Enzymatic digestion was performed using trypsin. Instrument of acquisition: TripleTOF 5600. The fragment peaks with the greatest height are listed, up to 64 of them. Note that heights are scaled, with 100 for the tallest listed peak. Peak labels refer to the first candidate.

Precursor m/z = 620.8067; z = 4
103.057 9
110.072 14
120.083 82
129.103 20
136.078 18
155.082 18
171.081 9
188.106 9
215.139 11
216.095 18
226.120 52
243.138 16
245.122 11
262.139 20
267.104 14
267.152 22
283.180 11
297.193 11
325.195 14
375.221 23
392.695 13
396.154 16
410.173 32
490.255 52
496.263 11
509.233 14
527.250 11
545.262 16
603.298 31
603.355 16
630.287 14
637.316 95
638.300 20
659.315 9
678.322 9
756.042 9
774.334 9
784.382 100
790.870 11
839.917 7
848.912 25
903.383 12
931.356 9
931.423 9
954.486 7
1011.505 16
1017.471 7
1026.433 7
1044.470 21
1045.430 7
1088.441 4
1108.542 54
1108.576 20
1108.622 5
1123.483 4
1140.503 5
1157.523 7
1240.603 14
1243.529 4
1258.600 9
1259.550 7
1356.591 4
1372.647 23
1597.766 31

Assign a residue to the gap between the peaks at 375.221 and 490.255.
Observed 115.034, residue mass 115.027, matched to aspartate (D).

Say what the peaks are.
262.139 y2+, 375.221 y3+, 490.255 y4+, 637.316 y5+, 784.382 y6+, 392.695 y6++, 954.486 y8+, 1011.505 y9+, 1108.576 y10+, 216.095 b2+, 1259.550 b10+, 630.287 b10++, 1372.647 b11+, 1597.766 b14+, 848.912 b15++, 129.103 y1-H2O+, 678.322 b11-NH3++, 790.870 b14-NH3++, 839.917 b15-H2O++, 1044.470 b18-H2O++, 188.106 a2+, 1240.603 precursor++, 155.082 internal PG, 215.139 internal TL, 226.120 internal PGA, 410.173 internal FFD, 509.233 internal EEHI, 110.072 immonium H, 120.083 immonium F, 136.078 immonium Y

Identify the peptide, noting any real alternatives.
NTLEDYKEEHIPGAVFFDLDK (confidence 0.99)

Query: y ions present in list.
y2, y3, y4, y5, y6, y8, y9 and y10.

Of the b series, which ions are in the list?
b2, b10, b11, b14 and b15.